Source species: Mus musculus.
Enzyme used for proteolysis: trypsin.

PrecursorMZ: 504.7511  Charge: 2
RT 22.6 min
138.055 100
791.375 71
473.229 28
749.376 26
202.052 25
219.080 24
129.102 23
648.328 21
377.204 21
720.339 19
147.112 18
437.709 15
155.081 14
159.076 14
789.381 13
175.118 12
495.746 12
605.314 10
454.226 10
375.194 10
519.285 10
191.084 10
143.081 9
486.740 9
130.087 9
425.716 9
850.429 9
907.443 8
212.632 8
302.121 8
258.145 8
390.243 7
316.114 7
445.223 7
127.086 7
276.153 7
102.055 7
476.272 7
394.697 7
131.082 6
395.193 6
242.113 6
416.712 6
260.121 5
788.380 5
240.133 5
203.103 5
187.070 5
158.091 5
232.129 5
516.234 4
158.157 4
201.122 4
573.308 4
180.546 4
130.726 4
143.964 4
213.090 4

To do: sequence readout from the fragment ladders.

The precursor ion at m/z 504.7511 carries charge 2+, so its neutral mass is 1007.488 Da.

y-ion series, C-terminus onward, starting at 19.018 (water plus a proton):
y1 175.118: +156.100 = R
y3 390.243: +215.125 = a gap consistent with K + S
y4 519.285: +129.042 = E
y5 648.328: +129.043 = E
y6 749.376: +101.048 = T
y7 850.429: +101.053 = T
y8 907.443: +57.014 = G
How far from the last y ion to MH+? 101.05 = T

Start at 1.007 (a proton) and follow the b series from the N-terminus:
b2 159.076: +158.069 = a gap consistent with A + S, or G + T
b3 260.121: +101.045 = T

These singly charged ions give only part of the sequence: TGTTEE<gap 215.125>R.

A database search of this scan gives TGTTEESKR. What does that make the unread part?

SK accounts for the 215.125 gap (calc. 215.127).
Whole peptide: calculated 1007.488 Da, measured 1007.488.

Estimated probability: 99%
Peak labels: 102.055 is imm. E; 131.082 is a_2; 158.091 is y_1-NH3; 159.076 is b_2; 175.118 is y_1; 232.129 is a_3; 242.113 is b_3-H2O; 260.121 is b_3; 375.194 is y_6^2+; 390.243 is y_3; 416.712 is y_7-H2O^2+; 425.716 is y_7^2+; 445.223 is y_8-H2O^2+; 454.226 is y_8^2+; 495.746 is prec-H2O^2+; 519.285 is y_4; 648.328 is y_5; 749.376 is y_6; 850.429 is y_7; 907.443 is y_8